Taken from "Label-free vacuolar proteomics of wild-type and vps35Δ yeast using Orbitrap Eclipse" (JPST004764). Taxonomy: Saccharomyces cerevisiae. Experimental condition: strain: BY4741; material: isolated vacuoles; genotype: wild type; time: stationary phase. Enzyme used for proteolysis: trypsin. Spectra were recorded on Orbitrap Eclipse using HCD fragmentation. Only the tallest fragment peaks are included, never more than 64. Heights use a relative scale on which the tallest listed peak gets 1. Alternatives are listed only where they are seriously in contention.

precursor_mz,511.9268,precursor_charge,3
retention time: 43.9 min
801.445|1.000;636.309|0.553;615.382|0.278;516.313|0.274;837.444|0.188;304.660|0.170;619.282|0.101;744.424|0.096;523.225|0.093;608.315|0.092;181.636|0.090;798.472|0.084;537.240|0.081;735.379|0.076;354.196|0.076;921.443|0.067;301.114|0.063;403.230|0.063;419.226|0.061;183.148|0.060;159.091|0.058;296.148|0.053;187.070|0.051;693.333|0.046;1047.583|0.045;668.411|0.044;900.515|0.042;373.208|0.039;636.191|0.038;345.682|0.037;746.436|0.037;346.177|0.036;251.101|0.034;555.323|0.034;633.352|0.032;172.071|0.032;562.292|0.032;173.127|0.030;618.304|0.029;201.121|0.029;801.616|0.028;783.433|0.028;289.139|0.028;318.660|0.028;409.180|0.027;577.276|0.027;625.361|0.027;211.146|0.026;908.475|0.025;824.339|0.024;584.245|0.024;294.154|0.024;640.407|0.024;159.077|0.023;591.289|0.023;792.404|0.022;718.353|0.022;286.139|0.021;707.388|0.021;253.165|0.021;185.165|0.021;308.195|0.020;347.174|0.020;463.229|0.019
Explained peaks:
* 625.36 = y5
* 837.44 = y7 +PD
* 419.23 = y7^2
* 1047.58 = y9 +PL
* 172.07 = b2 +NG
* 301.11 = b3 +E
* 584.25 = b5 +WP
* 159.09 = imm(W)
Best hit: NGEWPLPDIHVEK
Confidence: more likely than not, 70%
Competing matches: none of these, less likely, 30%
Precursor neutral mass: 1532.759 Da